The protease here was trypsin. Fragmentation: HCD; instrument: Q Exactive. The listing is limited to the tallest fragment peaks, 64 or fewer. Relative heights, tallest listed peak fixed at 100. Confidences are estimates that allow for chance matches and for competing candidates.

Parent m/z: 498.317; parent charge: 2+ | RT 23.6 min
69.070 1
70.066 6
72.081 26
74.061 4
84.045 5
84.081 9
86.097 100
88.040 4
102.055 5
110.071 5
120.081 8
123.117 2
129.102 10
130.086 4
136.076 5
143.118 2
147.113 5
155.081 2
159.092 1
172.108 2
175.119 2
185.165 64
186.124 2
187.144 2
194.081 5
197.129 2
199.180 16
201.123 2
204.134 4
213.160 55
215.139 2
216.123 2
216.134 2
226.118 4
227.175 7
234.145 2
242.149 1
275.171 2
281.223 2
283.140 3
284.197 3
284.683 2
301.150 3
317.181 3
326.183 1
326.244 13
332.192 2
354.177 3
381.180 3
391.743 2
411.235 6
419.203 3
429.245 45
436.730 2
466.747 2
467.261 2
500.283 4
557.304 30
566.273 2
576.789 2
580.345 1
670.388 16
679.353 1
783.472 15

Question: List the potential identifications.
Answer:
1) LVLLGAPGAGK 99%

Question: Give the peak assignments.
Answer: y1 147.113, y2 204.134, y3 275.171, y4 332.192, y5 429.245, y6 500.283, y7 557.304, y8 670.388, y9 783.472, b2 213.160, b3 326.244, y1-H2O 129.102, y1-NH3 130.086, y2-H2O 186.124, a2 185.165, int PG 155.081, int LL-CO 199.180, int GAP 226.118, int LL 227.175, int LGA 242.149, int GAPG 283.140, int LLG 284.197, imm. P 70.066, imm. V 72.081, imm. K-NH3 84.081, imm. L/I 86.097

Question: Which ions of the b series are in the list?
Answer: b2 and b3.

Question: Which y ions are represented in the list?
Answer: y1, y2, y3, y4, y5, y6, y7, y8 and y9.

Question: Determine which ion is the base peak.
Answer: Peak m/z 86.097 -> imm. L/I: the immonium ion of leucine or isoleucine.

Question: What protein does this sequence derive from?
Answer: Adenylate kinase (adk, A3DJJ3, Acetivibrio thermocellus), residues 3 to 13.